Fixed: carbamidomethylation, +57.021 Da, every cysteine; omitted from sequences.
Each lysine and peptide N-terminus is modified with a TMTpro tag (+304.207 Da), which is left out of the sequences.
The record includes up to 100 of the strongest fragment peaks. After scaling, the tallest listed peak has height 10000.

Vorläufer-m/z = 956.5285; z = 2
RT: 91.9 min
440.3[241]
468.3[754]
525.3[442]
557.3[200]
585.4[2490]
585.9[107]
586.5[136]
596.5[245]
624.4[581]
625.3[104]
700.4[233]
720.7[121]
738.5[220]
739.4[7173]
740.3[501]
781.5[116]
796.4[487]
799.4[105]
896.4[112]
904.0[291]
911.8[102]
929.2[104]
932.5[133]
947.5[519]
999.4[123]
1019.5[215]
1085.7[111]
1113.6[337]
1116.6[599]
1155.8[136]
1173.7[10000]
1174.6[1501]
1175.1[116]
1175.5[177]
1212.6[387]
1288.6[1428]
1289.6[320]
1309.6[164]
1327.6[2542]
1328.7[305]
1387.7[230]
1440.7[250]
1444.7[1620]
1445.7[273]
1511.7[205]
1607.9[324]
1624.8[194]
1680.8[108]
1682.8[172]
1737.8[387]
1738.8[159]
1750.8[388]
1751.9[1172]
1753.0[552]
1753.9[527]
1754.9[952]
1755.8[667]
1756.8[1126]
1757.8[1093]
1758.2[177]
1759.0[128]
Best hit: YGVDGPGYVDLALLR
Reliability: confident, 99%
Not ruled out: n/a
Formula: C82[13C]7H139N19[15N]2O25
Precursor mass error: -0.1 ppm
Share of listed intensity explained: 79%
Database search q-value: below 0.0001
Protein match: 5'-3' exonuclease (KY5_1422, A0A291Q3U6)
Taxon: Streptomyces formicae
Order not fixed by the main ion series: G7-Y8
Peaks accounted for:
mz,ion
1173.7,y11
739.4,b4
1327.6,b10
585.4,y5
1444.7,y14
1174.6,y11 M+1
1288.6,y12
468.3,b1
1116.6,y10
624.4,b3
947.5,p-H2O²⁺
740.3,b4 M+1
796.4,b5
525.3,b2
1212.6,b9
1737.8,b14
1113.6,b8
1607.9,b13-NH3
1289.6,y12 M+1
1328.7,b10 M+1
1445.7,y14 M+1
1440.7,b11
596.5,a3
440.3,a1
700.4,y6
1387.7,y13
1019.5,y9
1511.7,b12
1624.8,b13
1309.6,b10-H2O
1738.8,b14 M+1
932.5,b7-H2O
625.3,b3 M+1

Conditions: This one is from Streptomyces formicae. Experimental condition: material: whole-cell biomass; medium: SFM agar; time: 5 days growth. Protease for the digest: trypsin. The measurements used Orbitrap Eclipse as the mass spectrometer and CID for fragmentation. Fragments were measured at unit resolution, so match them within 0.5 m/z.